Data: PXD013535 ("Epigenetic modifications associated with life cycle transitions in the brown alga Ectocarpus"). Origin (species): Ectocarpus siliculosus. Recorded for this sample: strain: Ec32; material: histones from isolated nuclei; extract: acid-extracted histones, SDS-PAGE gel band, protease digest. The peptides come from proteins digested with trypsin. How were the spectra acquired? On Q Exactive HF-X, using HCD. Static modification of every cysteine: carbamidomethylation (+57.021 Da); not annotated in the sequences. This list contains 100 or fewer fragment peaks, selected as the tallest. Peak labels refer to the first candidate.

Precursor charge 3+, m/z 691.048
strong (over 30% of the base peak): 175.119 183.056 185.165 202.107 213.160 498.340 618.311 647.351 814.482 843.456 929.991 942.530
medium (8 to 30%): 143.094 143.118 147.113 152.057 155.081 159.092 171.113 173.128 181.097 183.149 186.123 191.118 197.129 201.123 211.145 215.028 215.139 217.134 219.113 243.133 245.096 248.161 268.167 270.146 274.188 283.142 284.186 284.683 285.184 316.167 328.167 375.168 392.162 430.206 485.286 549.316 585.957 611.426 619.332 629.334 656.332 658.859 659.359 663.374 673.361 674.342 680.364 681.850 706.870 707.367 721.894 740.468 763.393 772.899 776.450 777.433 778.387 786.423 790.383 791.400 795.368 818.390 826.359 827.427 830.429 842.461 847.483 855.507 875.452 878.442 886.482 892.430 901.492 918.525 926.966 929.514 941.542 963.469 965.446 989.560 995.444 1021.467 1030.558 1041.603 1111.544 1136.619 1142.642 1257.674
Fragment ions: 175.119 is y1 +R; 498.340 is y4 +PLI; 611.426 is y5 +L; 740.468 is y6 +Q(deam); 855.507 is y7 +D; 942.530 is y8 +S; 1041.603 is y9 +V; 1142.642 is y10 +T; 1257.674 is y11 +D; 629.334 is y11^2; 721.894 is y13^2 +GK; 786.423 is y14^2 +E; 886.482 is y16^2 +SI; 929.991 is y17^2 +S; 213.160 is b2 +VI; 814.482 is b8; 1030.558 is b10 +DT; 778.387 is b15-H2O^2; 827.427 is b16-NH3^2; 185.165 is a2
What it could be: {"VISSIEGKDTVSDQ(deam)LPLIR": 0.99}
Formula: C90H155N23O32 | Calculated monoisotopic mass: 2070.1209 Da | Explained intensity: 32% | Backbone bonds with an ion: 13 of 18 | Organism: Ectocarpus siliculosus | Neutral mass: 2070.122 Da